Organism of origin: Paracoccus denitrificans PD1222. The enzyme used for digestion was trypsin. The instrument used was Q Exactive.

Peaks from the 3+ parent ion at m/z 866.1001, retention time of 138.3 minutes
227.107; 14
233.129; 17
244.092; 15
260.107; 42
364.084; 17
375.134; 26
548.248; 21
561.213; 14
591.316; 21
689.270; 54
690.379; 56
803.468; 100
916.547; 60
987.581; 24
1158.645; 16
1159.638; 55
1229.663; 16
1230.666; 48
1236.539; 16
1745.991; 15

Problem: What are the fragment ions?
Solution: y5 591.316 | y6 +V 690.379 | y7 +L 803.468 | y8 +I 916.547 | y9 +A 987.581 | y11 +NG 1158.645 | b2 +MQ 260.107 | b3 +D 375.134 | b4 +W 561.213 | b5 +Q 689.270 | int QD 244.092

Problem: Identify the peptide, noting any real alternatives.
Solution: MQDWQPYFGTLANGAILVDLTSR (very high, 99%)

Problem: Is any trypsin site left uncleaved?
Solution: Zero.

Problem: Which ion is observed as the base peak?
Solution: What appears at m/z 803.468 is y7, namely the last 7 residues (LVDLTSR), charge 1+.